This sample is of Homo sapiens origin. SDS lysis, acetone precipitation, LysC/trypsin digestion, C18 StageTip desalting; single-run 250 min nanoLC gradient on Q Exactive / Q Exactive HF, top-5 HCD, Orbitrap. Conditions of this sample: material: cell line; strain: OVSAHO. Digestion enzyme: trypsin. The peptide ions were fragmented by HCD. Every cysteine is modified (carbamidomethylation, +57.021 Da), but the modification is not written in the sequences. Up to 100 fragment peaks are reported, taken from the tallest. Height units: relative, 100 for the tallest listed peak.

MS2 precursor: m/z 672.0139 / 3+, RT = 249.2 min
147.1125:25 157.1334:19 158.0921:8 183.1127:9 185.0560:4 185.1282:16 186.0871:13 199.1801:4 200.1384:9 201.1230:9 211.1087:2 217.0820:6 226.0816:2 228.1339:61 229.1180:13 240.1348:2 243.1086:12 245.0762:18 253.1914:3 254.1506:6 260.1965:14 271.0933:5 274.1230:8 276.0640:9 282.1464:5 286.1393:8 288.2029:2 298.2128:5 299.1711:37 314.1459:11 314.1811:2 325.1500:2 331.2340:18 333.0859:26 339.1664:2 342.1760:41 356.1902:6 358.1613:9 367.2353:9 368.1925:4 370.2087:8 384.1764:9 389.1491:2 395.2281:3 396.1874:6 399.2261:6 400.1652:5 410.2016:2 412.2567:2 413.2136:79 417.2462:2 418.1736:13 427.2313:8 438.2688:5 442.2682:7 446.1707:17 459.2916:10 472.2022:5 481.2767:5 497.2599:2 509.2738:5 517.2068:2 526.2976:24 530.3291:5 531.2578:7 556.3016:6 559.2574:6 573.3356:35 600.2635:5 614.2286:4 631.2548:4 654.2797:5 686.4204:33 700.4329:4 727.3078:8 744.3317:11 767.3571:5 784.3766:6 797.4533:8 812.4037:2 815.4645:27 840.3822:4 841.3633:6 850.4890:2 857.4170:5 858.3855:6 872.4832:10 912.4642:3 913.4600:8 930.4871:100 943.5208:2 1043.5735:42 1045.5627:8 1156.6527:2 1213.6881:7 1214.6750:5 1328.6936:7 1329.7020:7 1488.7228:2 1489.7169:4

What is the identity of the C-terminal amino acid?
K (lysine).

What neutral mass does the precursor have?
Take the m/z, subtract 1.00728, multiply what remains by 3, and you get 2013.020 Da.

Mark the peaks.
147.1125: y1, 260.1965: y2, 331.2340: y3, 459.2916: y4, 573.3356: y5, 686.4204: y6, 815.4645: y7, 930.4871: y8, 1043.5735: y9, 1156.6527: y10, 1213.6881: y11, 1328.6936: y12, 1488.7228: y13, 228.1339: b2, 342.1760: b3, 413.2136: b4, 526.2976: b5, 858.3855: b8, 442.2682: y4-NH3, 556.3016: y5-NH3, 797.4533: y7-H2O, 399.2261: y7-H2O^2+, 913.4600: y8-NH3, 325.1500: b3-NH3, 396.1874: b4-NH3, 509.2738: b5-NH3, 200.1384: a2, 314.1811: a3, 157.1334: int(AL-CO), 158.0921: int(NA-CO), 185.1282: int(AL), 186.0871: int(NA), 201.1230: int(ID-CO), 217.0820: int(DE-CO), 229.1180: int(ID), 243.1086: int(NQ), 245.0762: int(DE), 274.1230: int(LC), 276.0640: int(CD), 286.1393: int(DGL), 299.1711: int(LNA), 314.1459: int(NQA), 333.0859: int(CDG), 356.1902: int(LNQ), 358.1613: int(IDE), 389.1491: int(LCD), 412.2567: int(LNAL), 427.2313: int(LNQA), 446.1707: int(LCDG), 472.2022: int(DELN), 1329.7020: y12 iso1

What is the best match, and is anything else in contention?
(carb)-ALNALCDGLIDELNQALK (confidence 99%)

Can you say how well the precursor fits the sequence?
The m/z calculates to 672.0140, so the error is -0.1 ppm.

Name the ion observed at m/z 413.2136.
The identity of the m/z 413.2136 peak is b4: the first 4 residues (ALNA), charge 1+.

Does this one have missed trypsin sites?
Missed cleavages: none.